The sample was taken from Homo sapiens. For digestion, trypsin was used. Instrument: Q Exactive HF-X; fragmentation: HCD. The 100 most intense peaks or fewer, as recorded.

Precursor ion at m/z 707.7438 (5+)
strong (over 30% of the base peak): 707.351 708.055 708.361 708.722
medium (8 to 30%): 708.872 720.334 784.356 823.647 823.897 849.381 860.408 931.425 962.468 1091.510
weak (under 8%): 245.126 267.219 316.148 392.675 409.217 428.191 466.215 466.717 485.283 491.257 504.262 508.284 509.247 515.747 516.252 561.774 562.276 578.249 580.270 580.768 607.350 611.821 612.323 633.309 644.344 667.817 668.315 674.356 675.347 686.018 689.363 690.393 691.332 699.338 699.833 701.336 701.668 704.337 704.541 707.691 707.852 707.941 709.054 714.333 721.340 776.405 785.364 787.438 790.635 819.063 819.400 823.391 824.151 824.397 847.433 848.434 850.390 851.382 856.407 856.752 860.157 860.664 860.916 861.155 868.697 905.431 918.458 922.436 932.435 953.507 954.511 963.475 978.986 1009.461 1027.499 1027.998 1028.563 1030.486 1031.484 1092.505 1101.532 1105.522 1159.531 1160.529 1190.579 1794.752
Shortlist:
1. PFSNSHNALKLRFPAEDEFPDLSAHNNHMAK, 90%
Modified residues: none | Calculated monoisotopic mass: 3533.6899 Da | Error: -2.0 ppm | Share of listed intensity explained: 11% | Protein: Creatine kinase B-type (CKB, P12277) | Residues: 2-32 | Stretches of unproven order: P1-F2, S3-N4, S5-N7, K10-E18, P20-D21, N26-K31
Fragment ions: 245.126 is b2, 392.675 is b7++, 428.191 is b8++, 561.774 is y10++, 562.276 is y10++ isotope, 667.817 is y12++, 668.315 is y12++ isotope, 674.356 is b12-H2O++, 704.337 is prec-NH3^5, 704.541 is prec-NH3^5 isotope, 714.333 is y6, 851.382 is y7, 856.407 is y22+++, 922.436 is y8, 1009.461 is y9, 1027.499 is b18++, 1027.998 is b18++ isotope, 1030.486 is y27+++, 1105.522 is y10-NH3